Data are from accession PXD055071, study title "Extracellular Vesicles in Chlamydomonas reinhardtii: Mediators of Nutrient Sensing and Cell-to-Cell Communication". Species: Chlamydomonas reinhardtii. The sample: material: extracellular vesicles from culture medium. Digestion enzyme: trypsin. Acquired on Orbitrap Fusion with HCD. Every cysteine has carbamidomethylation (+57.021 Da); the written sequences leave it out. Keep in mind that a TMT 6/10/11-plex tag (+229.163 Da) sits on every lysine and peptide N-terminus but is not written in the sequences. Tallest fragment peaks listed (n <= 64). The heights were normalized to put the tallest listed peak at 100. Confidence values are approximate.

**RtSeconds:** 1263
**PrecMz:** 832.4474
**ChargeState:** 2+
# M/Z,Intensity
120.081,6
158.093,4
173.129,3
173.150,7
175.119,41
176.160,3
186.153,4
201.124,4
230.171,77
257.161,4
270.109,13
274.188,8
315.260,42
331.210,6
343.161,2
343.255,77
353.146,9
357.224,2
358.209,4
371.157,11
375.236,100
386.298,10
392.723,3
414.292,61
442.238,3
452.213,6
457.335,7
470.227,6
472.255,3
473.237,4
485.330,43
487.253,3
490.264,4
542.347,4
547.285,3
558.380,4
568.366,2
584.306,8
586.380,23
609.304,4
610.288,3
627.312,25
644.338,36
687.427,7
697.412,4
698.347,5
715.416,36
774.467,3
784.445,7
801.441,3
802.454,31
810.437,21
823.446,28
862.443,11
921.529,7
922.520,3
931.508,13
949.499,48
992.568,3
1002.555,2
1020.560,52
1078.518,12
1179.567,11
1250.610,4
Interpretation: LAATESFAPGDTVR
Probability: 0.99
Mods: only the fixed ones; Calculated mass: 1662.8780 Da; Error: +1.4 ppm; Cleavages seen: 12 of 13; Neutral mass: 1662.880 Da; Order taken from the database: F7-A8
Fragment ions:
F immonium 120.08
y1-NH3 158.09
TV-CO internal 173.13
y1 175.12
TV internal 201.12
whole tag 230.17
y2-NH3 257.16
PGD internal 270.11
y2 274.19
a1 315.26
b1 343.26
y3-H2O 357.22
y3-NH3 358.21
PGDT internal 371.16
y3 375.24
a2 386.30
b2 414.29
a3 457.34
PGDTV internal 470.23
y4-H2O 472.26
y4-NH3 473.24
b3 485.33
y4 490.26
y5 547.29
a4 558.38
b4-H2O 568.37
b4 586.38
y6-NH3 627.31
y6 644.34
a5 687.43
b5-H2O 697.41
y7-NH3 698.35
b5 715.42
b6-H2O 784.45
b6 802.45
parent-H2O(2+) 823.45
y8 862.44
b7-H2O 931.51
a8 992.57
b8-H2O 1002.56
b8 1020.56
y10 1078.52
y11 1179.57
y12 1250.61